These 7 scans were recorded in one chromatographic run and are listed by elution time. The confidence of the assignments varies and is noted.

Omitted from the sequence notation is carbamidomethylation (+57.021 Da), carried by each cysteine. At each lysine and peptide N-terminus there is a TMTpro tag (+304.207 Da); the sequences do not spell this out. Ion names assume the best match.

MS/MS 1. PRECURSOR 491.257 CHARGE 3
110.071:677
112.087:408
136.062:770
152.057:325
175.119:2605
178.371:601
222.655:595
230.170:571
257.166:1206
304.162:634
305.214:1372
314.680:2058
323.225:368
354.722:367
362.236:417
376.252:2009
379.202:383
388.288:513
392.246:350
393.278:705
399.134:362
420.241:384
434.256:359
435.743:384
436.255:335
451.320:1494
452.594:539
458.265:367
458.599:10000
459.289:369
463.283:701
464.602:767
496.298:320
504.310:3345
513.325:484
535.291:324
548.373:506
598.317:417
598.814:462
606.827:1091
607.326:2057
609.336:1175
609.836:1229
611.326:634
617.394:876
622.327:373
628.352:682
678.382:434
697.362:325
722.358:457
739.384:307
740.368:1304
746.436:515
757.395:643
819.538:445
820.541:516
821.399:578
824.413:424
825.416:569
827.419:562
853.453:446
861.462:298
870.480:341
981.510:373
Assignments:
- 175.119: y1
- 222.655: y3^2
- 376.252: b1
- 504.310: b2
- 617.394: b3
- 746.436: b4
- 861.462: b5
- 513.325: y4-H3PO4
- 257.166: y4-H3PO4^2
- 628.352: y5-H3PO4
- 314.680: y5-H3PO4^2
- 757.395: y6-H3PO4
- 379.202: y6-H3PO4^2
- 870.480: y7-H3PO4
- 435.743: y7-H3PO4^2
- 458.599: precursor-H3PO4^3
- 112.087: Imm-R-NH3
- 305.214: cleaved tag
First choice: AQIEDS(+79.97)LRR (confidence 99%)

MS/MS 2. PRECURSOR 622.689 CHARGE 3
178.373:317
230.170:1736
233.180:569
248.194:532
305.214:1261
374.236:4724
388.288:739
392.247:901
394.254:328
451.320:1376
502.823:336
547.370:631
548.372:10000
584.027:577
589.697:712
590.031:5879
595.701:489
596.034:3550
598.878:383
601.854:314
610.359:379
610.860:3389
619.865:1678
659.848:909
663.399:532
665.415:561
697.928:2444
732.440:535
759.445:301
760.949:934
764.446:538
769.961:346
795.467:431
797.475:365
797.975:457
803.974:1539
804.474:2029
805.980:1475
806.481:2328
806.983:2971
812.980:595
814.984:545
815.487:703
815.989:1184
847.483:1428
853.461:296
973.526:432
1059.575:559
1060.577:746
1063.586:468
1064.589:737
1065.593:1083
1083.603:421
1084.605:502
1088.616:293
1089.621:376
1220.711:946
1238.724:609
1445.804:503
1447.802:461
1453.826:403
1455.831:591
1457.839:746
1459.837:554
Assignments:
- 451.320: y1
- 548.372: y2
- 663.399: y3
- 764.446: y4
- 598.878: y5^2
- 697.928: y7^2
- 659.848: b6^2
- 1084.605: b4-H2O
- 502.823: b4-H3PO4^2
- 1220.711: b6-H3PO4
- 610.860: b6-H3PO4^2
- 590.031: precursor-H3PO4^3
- 847.483: PTKTD internal
- 305.214: cleaved tag
First choice: S(+79.97)PTKTDPK (confidence 98%)

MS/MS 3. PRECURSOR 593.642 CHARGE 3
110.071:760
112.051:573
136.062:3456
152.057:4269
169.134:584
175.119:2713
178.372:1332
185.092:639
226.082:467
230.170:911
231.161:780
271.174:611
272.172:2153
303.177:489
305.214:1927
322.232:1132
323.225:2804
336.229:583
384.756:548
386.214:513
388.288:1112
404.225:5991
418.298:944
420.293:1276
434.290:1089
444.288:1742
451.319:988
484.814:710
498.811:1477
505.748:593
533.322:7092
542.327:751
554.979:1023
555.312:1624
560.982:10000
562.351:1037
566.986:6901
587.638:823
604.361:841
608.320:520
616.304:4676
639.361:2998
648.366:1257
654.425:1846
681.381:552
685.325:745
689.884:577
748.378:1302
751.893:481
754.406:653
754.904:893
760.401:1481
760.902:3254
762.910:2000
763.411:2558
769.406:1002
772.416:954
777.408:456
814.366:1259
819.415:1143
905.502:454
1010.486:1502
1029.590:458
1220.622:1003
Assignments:
- 175.119: y1
- 303.177: y2
- 404.225: y3
- 616.304: y5
- 231.161: b1^2
- 336.229: b3^2
- 384.756: b4^2
- 434.290: b5^2
- 498.811: b6^2
- 386.214: y3-H2O
- 685.325: y6-H3PO4
- 814.366: y7-H3PO4
- 1010.486: y9-H3PO4
- 505.748: y9-H3PO4^2
- 1220.622: y11-H3PO4
- 271.174: b2-NH3^2
- 654.425: b3-NH3
- 533.322: b7-H3PO4^2
- 639.361: b9-H3PO4^2
- 689.884: b10-H3PO4^2
- 560.982: precursor-H3PO4^3
- 587.638: precursor-H2O^3
- 305.214: cleaved tag
First choice: RPLPVES(+79.97)PDTQR (confidence 99%)

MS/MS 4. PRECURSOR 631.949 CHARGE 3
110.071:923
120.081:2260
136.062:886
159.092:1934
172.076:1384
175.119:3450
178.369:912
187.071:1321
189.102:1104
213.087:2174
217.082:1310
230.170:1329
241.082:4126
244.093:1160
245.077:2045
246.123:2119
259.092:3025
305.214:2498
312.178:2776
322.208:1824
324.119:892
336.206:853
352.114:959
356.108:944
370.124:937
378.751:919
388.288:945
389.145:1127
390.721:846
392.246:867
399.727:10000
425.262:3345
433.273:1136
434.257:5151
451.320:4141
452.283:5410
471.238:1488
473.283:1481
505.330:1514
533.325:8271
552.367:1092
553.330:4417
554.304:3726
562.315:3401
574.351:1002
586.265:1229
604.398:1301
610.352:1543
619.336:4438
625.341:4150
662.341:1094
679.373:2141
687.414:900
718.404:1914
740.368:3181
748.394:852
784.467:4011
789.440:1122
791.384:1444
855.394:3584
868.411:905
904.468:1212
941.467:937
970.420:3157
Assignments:
- 175.119: y1
- 312.178: y2
- 425.262: y3
- 554.304: y4
- 625.341: y5
- 740.368: y6
- 855.394: y7
- 970.420: y8
- 452.283: b1
- 553.330: b2
- 610.352: b3
- 679.373: b4-H3PO4
- 941.467: b6-H3PO4
- 110.071: Imm-H
- 120.081: Imm-F
- 305.214: cleaved tag
First choice: FTGS(+79.97)FDDDAEIHR (confidence 99%)
Further peaks fit a co-eluting peptide: EQWSNCPTIGQIR, 3+, precursor 631.66. Ions: y4 473.283, b2 562.315, y6 687.414, b3 748.394, y7 784.467

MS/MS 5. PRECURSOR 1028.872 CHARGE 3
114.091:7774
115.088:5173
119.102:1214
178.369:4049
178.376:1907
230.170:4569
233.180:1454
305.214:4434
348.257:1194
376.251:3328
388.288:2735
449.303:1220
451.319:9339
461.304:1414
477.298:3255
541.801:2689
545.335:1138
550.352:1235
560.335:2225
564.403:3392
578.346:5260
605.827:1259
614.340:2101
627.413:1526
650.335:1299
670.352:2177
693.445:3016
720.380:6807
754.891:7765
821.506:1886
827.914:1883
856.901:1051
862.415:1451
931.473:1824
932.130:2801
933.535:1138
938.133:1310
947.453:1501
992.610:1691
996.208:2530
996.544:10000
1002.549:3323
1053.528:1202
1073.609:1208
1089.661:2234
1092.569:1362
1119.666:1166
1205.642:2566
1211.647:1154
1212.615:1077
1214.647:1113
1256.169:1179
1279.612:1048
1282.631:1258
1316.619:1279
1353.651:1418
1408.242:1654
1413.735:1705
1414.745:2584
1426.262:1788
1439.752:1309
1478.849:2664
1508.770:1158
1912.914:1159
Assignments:
- 451.319: y1
- 564.403: y2
- 693.445: y3
- 821.506: y4
- 1119.666: y7
- 560.335: y7^2
- 1478.849: y10
- 376.251: b1
- 477.298: b2
- 578.346: b3
- 614.340: b9^2
- 1439.752: b11
- 720.380: b11^2
- 996.544: b7-H2O
- 605.827: b9-NH3^2
- 1508.770: b12-H3PO4
- 754.891: b12-H3PO4^2
- 348.257: a1
- 449.303: a2
- 550.352: a3
- 996.208: precursor-H3PO4^3
- 650.335: PPNQGR internal
- 305.214: cleaved tag
First choice: ATTPPNQGRPDS(+79.97)PVYANLQELK (confidence 99%)

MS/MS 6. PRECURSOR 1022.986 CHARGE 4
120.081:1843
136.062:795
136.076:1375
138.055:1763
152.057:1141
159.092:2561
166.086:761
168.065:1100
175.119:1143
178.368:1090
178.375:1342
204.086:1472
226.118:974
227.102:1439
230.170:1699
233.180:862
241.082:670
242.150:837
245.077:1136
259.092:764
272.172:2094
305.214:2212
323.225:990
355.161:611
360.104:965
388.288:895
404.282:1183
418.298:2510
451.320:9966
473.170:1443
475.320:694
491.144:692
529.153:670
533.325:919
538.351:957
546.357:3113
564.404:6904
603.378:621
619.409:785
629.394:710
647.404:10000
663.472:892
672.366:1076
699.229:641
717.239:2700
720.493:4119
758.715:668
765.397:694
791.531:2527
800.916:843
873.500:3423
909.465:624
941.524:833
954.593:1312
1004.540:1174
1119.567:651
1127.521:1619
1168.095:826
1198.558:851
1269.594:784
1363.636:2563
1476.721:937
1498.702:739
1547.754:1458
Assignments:
- 451.320: y1
- 564.404: y2
- 663.472: y3
- 720.493: y4
- 791.531: y5
- 954.593: y6
- 418.298: b1
- 475.320: b2
- 546.357: b3
- 647.404: b4
- 873.500: b6
- 1004.540: b7
- 1119.567: b8
- 1363.636: b10
- 1476.721: b11
- 1547.754: b12
- 629.394: b4-H2O
- 619.409: a4
- 227.102: PE internal
- 242.150: LQ internal
- 245.077: DE internal
- 360.104: DED internal
- 473.170: PEMD internal
- 491.144: MDED internal
- 717.239: PEMDED internal
- 136.076: Imm-Y
- 159.092: Imm-W
- 305.214: cleaved tag
First choice: LGATPEMDEDLAWDS(+79.97)DNDSSSSSVLQYAGVLK (confidence 20%); LGATPEMDEDLAWDSDNDS(+79.97)SSSSVLQYAGVLK (confidence 15%); LGATPEMDEDLAWDSDNDSS(+79.97)SSSVLQYAGVLK (confidence 15%); LGATPEMDEDLAWDSDNDSSS(+79.97)SSVLQYAGVLK (confidence 15%)
The doubt is over which residue is modified.

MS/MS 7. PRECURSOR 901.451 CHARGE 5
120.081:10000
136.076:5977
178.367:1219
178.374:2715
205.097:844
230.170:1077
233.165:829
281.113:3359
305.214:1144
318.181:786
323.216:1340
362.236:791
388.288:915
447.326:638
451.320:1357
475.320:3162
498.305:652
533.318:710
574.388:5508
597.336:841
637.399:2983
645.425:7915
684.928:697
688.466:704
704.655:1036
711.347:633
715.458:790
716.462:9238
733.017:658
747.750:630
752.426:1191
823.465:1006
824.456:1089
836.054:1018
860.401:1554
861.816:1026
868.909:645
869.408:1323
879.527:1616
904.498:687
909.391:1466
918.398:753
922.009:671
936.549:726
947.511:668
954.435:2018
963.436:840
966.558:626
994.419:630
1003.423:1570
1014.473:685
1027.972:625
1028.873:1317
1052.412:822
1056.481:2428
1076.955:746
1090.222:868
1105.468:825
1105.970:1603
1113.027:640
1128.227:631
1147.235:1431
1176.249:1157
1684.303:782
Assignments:
- 451.320: y1
- 637.399: y2
- 752.426: y3
- 823.465: y4
- 936.549: y5
- 684.928: y6^2
- 922.009: y10^2
- 747.750: y13^3
- 904.498: y17^3
- 947.511: y18^3
- 362.236: b1
- 475.320: b2
- 574.388: b3
- 645.425: b4
- 716.462: b5
- 879.527: b6
- 966.558: b7
- 447.326: a2
- 688.466: a5
- 498.305: LVER internal
- 136.076: Imm-Y
- 305.214: cleaved tag
First choice: GLVAAYSGDS(+79.97)DNEEELVERLESEEEKLADWK (confidence 85%); GLVAAYS(+79.97)GDSDNEEELVERLESEEEKLADWK (confidence 5%); GLVAAYSGDSDNEEELVERLES(+79.97)EEEKLADWK (confidence 5%)
The doubt is over which residue is modified.

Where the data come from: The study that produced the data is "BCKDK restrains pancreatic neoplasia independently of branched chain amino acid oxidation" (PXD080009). In terms of species, the sample is from Mus musculus. Mouse pancreas tissue from a KRAS G12D PanIN model was analysed to study the role of BCKDK and BCKDH complex loss in pancreatic neoplasia. Phosphopeptides were enriched and quantified with TMT 16-plex labelling. Sample conditions: material: pancreas tissue; extract: phosphopeptide enrichment (Fe-NTA). Proteins were digested with trypsin. Which instrument and fragmentation? Orbitrap Fusion Lumos and HCD.